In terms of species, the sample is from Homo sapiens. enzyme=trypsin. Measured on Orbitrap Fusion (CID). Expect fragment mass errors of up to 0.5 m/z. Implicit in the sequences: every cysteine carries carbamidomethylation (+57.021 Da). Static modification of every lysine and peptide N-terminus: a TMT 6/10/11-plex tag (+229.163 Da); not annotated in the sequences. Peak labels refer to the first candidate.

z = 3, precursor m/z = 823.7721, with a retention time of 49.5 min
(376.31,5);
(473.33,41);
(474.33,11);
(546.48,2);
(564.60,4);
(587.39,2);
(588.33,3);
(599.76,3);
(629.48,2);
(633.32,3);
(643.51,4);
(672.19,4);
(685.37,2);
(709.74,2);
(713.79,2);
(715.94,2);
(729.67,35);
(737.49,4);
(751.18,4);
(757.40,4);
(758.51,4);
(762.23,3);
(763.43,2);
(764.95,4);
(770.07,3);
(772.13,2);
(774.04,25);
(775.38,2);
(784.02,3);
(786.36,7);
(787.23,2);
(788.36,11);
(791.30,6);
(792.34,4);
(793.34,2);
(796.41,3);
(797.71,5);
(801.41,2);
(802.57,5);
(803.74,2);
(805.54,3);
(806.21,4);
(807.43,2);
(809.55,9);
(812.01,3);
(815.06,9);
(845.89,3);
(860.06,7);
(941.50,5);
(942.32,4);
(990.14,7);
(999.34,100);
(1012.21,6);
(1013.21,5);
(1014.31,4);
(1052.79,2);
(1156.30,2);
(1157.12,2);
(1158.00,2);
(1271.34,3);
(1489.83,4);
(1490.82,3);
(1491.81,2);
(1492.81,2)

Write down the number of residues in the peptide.
Peptide length = 20 residues.

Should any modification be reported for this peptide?
No, none to report.

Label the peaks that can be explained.
473.33 (y2 +PK), 588.33 (y3 +D), 751.18 (y4 +Y), 1271.34 (y10), 757.40 (y14++), 587.39 (b1 +K), 599.76 (b10++), 729.67 (b13++ +SGD), 786.36 (b15++ +GG), 860.06 (b16++ +F), 941.50 (b17++ +Y), 999.34 (b18++ +D), 474.33 (y2 M+1)

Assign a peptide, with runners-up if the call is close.
KSPGGAGGGASGDGGFYDPK
Posterior probability: 99%

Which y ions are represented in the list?
y2, y3, y4, y10 and y14.

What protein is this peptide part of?
Isoform Alpha of Nectin-2 (NECTIN2, Q92692-2), residues 392 to 411.

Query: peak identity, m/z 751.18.
The identity of the m/z 751.18 peak is y4: the last 4 residues (YDPK), charge 1+.

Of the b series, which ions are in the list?
b1, b10, b13, b15, b16, b17 and b18.